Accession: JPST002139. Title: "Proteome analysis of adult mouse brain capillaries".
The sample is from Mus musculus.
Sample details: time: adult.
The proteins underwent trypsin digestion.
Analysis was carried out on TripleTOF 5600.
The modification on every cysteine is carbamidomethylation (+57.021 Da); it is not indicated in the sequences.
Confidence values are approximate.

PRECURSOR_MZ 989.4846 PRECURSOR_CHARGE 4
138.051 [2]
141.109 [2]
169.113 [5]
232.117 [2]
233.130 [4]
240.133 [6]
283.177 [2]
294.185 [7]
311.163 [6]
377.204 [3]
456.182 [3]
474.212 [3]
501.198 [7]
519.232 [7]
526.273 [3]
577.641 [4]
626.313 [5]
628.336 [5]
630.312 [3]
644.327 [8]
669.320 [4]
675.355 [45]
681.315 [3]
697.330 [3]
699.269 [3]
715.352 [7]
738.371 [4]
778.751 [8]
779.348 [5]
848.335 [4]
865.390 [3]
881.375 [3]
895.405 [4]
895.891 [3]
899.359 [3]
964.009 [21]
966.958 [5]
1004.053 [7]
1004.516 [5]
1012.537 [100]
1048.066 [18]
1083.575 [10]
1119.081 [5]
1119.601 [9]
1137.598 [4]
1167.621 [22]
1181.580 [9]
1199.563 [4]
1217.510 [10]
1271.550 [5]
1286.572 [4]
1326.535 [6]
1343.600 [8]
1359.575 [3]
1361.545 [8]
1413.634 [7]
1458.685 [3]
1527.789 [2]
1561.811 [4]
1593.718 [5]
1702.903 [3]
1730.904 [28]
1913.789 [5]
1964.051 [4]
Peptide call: GPYSNPYSTSYSGPYPAAAPPVPASNYPTISRPLVCR (0.90)
Modified residues: only the fixed ones
Molecular formula: C179H264N46O54S
Theoretical neutral mass: 3953.9047 Da
Precursor mass error: +1.2 ppm
Intensity explained: 56%
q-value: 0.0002
From protein: Fibulin-5 (Fbln5, Q9WVH9)
Measured neutral mass: 3953.909 Da
Assigned peaks:
240.133	internal PAA
577.641	y15^3+
675.355	y18^3+
778.751	y22^3+
779.348	b7
964.009	y17^2+
1012.537	y18^2+
1048.066	y19^2+
1083.575	y20^2+
1119.081	y21^2+
1167.621	y22^2+
1217.510	b11
1361.545	b13
1730.904	y15